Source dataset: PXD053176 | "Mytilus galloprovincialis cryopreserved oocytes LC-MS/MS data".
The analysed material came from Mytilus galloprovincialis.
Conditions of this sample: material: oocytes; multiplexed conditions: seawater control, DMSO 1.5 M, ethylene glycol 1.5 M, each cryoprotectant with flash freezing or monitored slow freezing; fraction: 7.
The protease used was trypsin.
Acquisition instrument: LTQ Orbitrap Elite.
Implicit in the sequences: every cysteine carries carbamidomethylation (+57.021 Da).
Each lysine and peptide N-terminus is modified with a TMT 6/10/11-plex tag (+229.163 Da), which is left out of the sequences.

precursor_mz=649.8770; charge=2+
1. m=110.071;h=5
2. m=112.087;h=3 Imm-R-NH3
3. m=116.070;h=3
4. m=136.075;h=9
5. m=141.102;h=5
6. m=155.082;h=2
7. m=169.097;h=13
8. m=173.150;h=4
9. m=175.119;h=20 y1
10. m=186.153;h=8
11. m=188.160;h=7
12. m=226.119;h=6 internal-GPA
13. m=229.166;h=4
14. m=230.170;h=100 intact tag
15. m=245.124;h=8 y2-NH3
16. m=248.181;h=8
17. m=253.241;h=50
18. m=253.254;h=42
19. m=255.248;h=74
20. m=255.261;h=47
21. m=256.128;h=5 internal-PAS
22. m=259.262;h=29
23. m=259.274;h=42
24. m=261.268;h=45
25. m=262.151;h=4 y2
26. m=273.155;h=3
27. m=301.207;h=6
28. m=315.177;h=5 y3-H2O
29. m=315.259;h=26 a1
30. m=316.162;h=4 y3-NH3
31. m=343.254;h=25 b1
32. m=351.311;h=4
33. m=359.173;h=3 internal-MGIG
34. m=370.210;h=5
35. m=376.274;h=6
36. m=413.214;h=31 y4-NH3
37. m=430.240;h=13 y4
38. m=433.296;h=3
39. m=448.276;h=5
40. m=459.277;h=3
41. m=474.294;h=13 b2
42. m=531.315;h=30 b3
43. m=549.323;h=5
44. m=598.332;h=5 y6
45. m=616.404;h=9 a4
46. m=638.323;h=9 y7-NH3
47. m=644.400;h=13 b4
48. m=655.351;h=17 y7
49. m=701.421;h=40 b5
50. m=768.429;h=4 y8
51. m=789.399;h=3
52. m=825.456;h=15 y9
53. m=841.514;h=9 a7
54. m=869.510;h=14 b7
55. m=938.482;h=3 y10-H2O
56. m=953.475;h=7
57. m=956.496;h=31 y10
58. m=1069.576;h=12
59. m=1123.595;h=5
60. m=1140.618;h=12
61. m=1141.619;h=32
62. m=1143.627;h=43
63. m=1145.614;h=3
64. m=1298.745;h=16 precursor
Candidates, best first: {"IMGIGPAPASR": "very high, 99%"}
Modifications: only the fixed ones; Chemical formula: C54[13C]4H100N15[15N]O15S; Theoretical neutral mass: 1297.7379 Da; Precursor error: +1.2 ppm; Share of listed intensity explained: 46%; Bond coverage: 8 of 10; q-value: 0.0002; Order taken from the database: P6-A7, P8-A9